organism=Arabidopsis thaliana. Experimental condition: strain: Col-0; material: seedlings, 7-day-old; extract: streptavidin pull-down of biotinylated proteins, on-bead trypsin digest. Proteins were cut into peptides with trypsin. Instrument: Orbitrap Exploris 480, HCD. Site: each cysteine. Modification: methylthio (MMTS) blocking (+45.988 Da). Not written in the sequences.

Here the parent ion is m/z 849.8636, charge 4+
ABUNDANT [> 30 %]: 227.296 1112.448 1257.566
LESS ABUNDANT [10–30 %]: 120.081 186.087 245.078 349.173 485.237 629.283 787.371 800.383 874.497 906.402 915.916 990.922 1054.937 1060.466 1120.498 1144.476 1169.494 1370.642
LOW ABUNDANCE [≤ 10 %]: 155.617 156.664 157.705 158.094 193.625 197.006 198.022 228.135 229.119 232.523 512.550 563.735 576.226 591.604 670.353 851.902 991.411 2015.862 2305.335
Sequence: PSTAQLSDMEIDECEETTLHDVNIEDEMR (probable)
Mods: only the fixed ones
Elemental formula: C136H218N36O57S4
Mass error: +3.0 ppm
Matched intensity: 46%
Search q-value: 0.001
Precursor neutral mass: 3395.425 Da
Peak assignments: 158.094 -> y1-NH3 | 228.135 -> internal-NI | 229.119 -> internal-ID | 245.078 -> internal-DE | 485.237 -> b5 | 629.283 -> y10++ | 800.383 -> b8 | 906.402 -> y7 | 915.916 -> y15++ | 1054.937 -> y17++ | 1060.466 -> b10 | 1112.448 -> y18++ | 1120.498 -> y9 | 1257.566 -> y10 | 1370.642 -> y11